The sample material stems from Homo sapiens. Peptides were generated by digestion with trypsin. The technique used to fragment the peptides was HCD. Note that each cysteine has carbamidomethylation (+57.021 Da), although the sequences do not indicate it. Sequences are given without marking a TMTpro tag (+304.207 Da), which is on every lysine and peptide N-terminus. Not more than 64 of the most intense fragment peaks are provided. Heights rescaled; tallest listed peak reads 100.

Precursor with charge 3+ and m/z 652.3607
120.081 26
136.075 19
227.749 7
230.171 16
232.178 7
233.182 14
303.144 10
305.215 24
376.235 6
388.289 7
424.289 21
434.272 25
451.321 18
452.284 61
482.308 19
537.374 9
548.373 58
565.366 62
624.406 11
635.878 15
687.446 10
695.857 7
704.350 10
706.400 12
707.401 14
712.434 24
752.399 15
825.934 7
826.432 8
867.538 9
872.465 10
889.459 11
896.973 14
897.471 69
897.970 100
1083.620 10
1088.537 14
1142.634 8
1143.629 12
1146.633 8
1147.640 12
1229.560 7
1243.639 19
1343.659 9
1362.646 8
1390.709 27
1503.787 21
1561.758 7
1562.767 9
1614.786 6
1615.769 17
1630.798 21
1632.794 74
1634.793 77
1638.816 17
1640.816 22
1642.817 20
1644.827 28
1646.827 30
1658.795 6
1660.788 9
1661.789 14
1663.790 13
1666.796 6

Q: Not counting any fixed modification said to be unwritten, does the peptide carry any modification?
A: No, there is none to report.

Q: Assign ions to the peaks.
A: [(565.366, "b2"), (452.284, "b1"), (548.373, "y2"), (1390.709, "y8"), (120.081, "imm F"), (434.272, "y4^2+"), (712.434, "b3"), (305.215, "intact tag"), (1503.787, "y9"), (424.289, "a1"), (1243.639, "y7"), (136.075, "imm Y"), (451.321, "y1"), (752.399, "y9^2+"), (1088.537, "b6"), (704.350, "b8^2+"), (1083.620, "y6"), (687.446, "y3-NH3"), (872.465, "b4"), (867.538, "y4"), (537.374, "a2"), (695.857, "y8^2+")]

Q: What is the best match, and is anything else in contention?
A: FLFCSEYRPK, probability 0.99

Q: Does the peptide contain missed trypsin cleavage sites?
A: No missed sites.

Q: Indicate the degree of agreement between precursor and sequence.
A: Referenced to the computed m/z of 652.3617, the error is -1.5 ppm.

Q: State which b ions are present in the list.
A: b1, b2, b3, b4, b6 and b8.

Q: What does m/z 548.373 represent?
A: The signal at m/z 548.373 is annotated y2: the last 2 residues (PK), charge 1+.